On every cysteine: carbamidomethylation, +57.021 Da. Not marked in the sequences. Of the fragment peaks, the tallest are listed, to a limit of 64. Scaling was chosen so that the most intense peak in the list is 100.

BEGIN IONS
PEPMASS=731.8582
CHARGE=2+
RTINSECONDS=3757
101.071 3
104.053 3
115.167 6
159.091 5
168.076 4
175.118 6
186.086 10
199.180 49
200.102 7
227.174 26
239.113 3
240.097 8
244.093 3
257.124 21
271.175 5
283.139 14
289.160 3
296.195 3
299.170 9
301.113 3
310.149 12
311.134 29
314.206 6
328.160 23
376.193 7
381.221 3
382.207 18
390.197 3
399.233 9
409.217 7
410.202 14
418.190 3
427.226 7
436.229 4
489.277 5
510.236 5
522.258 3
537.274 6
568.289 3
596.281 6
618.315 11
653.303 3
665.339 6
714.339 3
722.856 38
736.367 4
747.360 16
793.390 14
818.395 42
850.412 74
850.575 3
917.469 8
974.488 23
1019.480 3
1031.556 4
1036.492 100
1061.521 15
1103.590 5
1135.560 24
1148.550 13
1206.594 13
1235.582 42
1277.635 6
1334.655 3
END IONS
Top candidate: QGAAVWGGAQTFNR
Confidence: 90%
Also possible: nothing close
Theoretical neutral mass: 1461.7113 Da
Precursor error: -6.5 ppm
Matched intensity: 59%
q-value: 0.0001
From protein: Eukaryotic translation initiation factor 3 subunit B (AXG93_2646s1190, A0A176W7B0)
Protein positions: 244-257
Neutral mass: 1461.702 Da
Order not shown by the fragments: none
What each peak is: a1 at 101.07 | imm. W at 159.09 | b2-H2O at 168.08 | y1 at 175.12 | b2 at 186.09 | int AQ at 200.10 | b3-H2O at 239.11 | b3-NH3 at 240.10 | b3 at 257.12 | y2 at 289.16 | int GAAV at 299.17 | b4-H2O at 310.15 | b4-NH3 at 311.13 | b4 at 328.16 | a5 at 399.23 | b5-H2O at 409.22 | b5-NH3 at 410.20 | b5 at 427.23 | y3 at 436.23 | y9-NH3^2 at 510.24 | y4 at 537.27 | y10^2 at 568.29 | b6-NH3 at 596.28 | b7-NH3 at 653.30 | y5 at 665.34 | prec-H2O^2 at 722.86 | y6 at 736.37 | y7 at 793.39 | y8 at 850.41 | y9 at 1036.49 | y10 at 1135.56 | y11 at 1206.59 | y12 at 1277.64 | y13 at 1334.66

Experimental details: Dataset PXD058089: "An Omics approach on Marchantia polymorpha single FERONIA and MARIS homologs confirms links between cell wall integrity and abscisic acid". The sample derives from Marchantia polymorpha. Experimental condition: run type: fraction series; material: thallus with rhizoids; pooled conditions: Tak-1, Tak-2, Mpfer-1, Mpmri-1; extract: strong cation exchange fractionation; fraction: SCX fraction 7. Enzymatic digestion was performed using trypsin. Mass spectrometer: Q Exactive Plus. Fragmentation method: HCD.